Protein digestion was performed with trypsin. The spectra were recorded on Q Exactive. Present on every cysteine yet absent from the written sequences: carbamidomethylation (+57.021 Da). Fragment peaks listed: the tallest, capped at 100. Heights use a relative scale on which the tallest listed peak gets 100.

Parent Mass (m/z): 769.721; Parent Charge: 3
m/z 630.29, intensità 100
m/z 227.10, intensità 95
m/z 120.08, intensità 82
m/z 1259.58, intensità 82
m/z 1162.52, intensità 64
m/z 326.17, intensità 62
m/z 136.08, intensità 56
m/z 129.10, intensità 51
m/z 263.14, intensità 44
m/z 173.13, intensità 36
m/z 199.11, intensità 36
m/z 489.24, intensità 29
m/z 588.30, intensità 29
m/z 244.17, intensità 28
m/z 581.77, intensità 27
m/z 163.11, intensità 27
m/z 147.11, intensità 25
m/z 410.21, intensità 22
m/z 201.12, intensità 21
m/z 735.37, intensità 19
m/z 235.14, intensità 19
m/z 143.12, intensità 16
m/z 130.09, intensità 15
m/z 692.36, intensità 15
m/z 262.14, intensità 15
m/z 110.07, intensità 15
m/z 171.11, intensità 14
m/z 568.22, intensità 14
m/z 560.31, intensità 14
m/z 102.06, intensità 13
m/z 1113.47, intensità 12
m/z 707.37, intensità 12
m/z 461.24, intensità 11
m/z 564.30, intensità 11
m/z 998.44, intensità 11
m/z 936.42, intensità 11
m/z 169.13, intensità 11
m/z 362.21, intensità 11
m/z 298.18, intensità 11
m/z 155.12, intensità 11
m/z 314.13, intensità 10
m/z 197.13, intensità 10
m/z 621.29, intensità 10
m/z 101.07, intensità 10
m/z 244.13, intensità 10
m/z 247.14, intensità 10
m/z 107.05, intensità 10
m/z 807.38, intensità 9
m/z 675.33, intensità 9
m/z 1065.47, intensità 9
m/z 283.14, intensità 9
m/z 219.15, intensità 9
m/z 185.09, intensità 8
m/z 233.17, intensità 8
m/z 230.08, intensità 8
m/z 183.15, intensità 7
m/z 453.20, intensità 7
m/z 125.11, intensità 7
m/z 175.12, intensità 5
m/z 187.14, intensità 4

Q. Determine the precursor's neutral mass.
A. 2306.141 Da; that is (m/z − 1.00728) times 3.

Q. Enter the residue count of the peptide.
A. 20 amino acid residues.

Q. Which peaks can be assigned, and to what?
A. 147.11 is y1 +K | 262.14 is y2 +D | 564.30 is y5 +SSK | 692.36 is y6 +Q | 807.38 is y7 +D | 936.42 is y8 +E | 1065.47 is y9 +E | 1162.52 is y10 +P | 581.77 is y10++ | 1259.58 is y11 +P | 630.29 is y11++ | 201.12 is b2 +LS | 298.18 is b3 +P | 129.10 is y1-H2O | 130.09 is y1-NH3 | 244.13 is y2-H2O | 675.33 is y6-NH3 | 621.29 is y11-H2O++ | 173.13 is a2 | 185.09 is int(SP) | 199.11 is int(PE-CO) | 219.15 is int(VF-CO) | 227.10 is int(PE) | 235.14 is int(VY-CO) | 247.14 is int(VF) | 263.14 is int(VY) | 314.13 is int(SPE) | 326.17 is int(PEV) | 362.21 is int(VYV) | 410.21 is int(YVF) | 453.20 is int(PPEE) | 489.24 is int(PEVY) | 568.22 is int(PPEED) | 588.30 is int(PEVYV) | 735.37 is int(PEVYVF) | 101.07 is Q immonium | 102.06 is E immonium | 120.08 is F immonium | 136.08 is Y immonium

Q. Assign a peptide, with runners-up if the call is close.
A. LSPEVYVFLPPEEDQSSKDK
Certainty: 99%

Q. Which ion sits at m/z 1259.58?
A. m/z 1259.58 represents y11, namely the last 11 residues (PPEEDQSSKDK), charge 1+.